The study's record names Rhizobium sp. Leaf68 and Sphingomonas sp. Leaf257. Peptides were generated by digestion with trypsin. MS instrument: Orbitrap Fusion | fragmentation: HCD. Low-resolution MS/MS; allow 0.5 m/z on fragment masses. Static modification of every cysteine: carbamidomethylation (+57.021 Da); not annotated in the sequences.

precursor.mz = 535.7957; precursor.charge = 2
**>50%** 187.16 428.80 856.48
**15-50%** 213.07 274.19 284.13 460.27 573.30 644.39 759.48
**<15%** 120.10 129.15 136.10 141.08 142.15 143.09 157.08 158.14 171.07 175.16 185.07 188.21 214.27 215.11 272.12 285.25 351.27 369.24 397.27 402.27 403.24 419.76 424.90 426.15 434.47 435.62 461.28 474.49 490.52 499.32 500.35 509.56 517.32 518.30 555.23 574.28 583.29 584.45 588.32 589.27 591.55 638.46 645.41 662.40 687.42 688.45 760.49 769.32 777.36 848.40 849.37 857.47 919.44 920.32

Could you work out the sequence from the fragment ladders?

The neutral mass calculated from the precursor m/z 535.7957 and charge 2+ is 1069.577 Da.

Stepping through the y ions from the C-terminus, beginning from water plus a proton (19.018):
y1 175.16: +156.14 = R
y2 274.19: +99.03 = V
y3 403.24: +129.05 = E
y4 460.27: +57.03 = G
y5 573.30: +113.03 = L/I
y6 644.39: +71.09 = A
y7 759.48: +115.09 = D
y8 856.48: +97.00 = P
Going from the last y ion to the whole peptide (MH+): 214.10 = maybe D + V, or L/I + T; order not shown

Partial sequence: [214.10]PDALGEVR. Any L could be I.

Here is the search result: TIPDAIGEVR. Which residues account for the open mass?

TI accounts for the 214.10 gap (calc. 214.132).
Calculated mass 1069.577 Da; observed 1069.577 Da.

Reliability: 99%
Peaks accounted for: 175.16 y1+, 187.16 a2+, 215.11 b2+, 274.19 y2+, 284.13 a3+, 403.24 y3+, 428.80 y8++, 460.27 y4+, 461.28 y4+ isotope, 573.30 y5+, 574.28 y5+ isotope, 644.39 y6+, 645.41 y6+ isotope, 759.48 y7+, 760.49 y7+ isotope, 856.48 y8+, 857.47 y8+ isotope